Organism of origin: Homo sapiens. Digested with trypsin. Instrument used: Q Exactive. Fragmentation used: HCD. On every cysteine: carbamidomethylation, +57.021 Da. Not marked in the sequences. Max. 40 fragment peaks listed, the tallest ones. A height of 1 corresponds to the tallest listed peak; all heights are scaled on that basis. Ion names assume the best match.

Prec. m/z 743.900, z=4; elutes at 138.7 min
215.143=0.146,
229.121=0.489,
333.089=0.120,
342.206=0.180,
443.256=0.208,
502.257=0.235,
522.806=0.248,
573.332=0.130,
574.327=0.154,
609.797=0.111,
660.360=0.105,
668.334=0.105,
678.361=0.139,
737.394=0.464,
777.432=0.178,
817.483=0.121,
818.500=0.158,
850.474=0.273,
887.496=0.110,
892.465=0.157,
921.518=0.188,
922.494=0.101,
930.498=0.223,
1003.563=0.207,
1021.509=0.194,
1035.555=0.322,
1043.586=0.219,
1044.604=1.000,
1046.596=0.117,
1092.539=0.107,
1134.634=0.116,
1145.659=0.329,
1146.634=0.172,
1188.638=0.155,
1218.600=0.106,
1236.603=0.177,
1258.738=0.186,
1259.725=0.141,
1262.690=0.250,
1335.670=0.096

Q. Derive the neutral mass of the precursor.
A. Computed: 2971.571 Da. Method: (m/z − 1.00728) × 4.

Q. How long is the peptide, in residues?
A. 28 residues in total.

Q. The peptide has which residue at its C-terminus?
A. Lysine (K)

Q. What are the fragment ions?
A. y5 = 574.327, y6 = 737.394, y7 = 850.474, y8 = 921.518, y9 = 1035.555, y10 = 1134.634, y12 = 1262.690, b6 = 678.361, b7 = 777.432, b8 = 892.465, b9 = 1021.509, b10 = 1092.539, b12 = 1236.603, b13 = 1335.670, b13^2 = 668.334, y11-NH3 = 1188.638, b6-H2O = 660.360, b9-H2O^2 = 502.257, b12-H2O = 1218.600, b12-H2O^2 = 609.797, a2 = 215.143

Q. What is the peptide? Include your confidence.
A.
1. ELNHLAVDEASGVVYLGAVNALYQLDAK | 99%
Probable co-eluting peptide: VEITPESILSALSK (2+), giving b2 = 229.121, b3 = 342.206, b4 = 443.256, y10 = 1044.604, y11 = 1145.659, y12 = 1258.738